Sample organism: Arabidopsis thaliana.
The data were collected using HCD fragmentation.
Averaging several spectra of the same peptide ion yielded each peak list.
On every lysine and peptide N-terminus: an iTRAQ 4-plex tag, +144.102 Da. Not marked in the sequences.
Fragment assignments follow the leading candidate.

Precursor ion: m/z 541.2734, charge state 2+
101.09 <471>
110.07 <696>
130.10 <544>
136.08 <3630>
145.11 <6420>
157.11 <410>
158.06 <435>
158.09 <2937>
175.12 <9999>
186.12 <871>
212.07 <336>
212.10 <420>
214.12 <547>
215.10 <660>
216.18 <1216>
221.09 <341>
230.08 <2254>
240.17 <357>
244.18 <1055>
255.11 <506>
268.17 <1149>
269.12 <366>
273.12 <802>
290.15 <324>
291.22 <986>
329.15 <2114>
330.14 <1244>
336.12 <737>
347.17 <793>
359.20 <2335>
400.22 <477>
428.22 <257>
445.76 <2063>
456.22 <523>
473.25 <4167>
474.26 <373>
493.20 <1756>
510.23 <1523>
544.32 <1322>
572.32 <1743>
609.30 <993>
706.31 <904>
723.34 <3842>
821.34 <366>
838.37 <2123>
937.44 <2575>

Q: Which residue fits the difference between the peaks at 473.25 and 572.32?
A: The step is 99.07; valine (V) has residue mass 99.07 and matches it.

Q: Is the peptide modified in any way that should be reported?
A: No, none.

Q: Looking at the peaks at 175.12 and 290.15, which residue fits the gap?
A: The difference is 115.03, which corresponds to aspartate (D), residue mass 115.03.

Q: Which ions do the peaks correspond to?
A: Y immonium at 136.08 | intact tag at 145.11 | y1-H2O at 157.11 | y1-NH3 at 158.09 | y1 at 175.12 | internal-NV-CO at 186.12 | internal-NV at 214.12 | a1 at 216.18 | internal-YG at 221.09 | internal-DN at 230.08 | b1 at 244.18 | y2-NH3 at 273.12 | y2 at 290.15 | internal-DNV at 329.15 | y3-NH3 at 330.14 | internal-YGD at 336.12 | y3 at 347.17 | b2 at 359.20 | b3-NH3 at 456.22 | b3 at 473.25 | b3 isotope at 474.26 | y4-NH3 at 493.20 | y4 at 510.23 | a4 at 544.32 | b4 at 572.32 | y5 at 609.30 | y6-NH3 at 706.31 | y6 at 723.34 | y7-NH3 at 821.34 | y7 at 838.37

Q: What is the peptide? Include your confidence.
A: VDNVYGDR (confidence 99%)

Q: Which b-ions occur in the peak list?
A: b1, b2, b3 and b4.

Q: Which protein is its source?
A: Glycine dehydrogenase (decarboxylating) 1, mitochondrial (GLDP1, Q94B78), residues 1011 to 1018 (other genes whose proteins hold it: 1).

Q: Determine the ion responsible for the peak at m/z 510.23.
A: Assignment for m/z 510.23: y4, i.e. the last 4 residues (YGDR), charge 1+.

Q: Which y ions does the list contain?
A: y1, y2, y3, y4, y5, y6 and y7.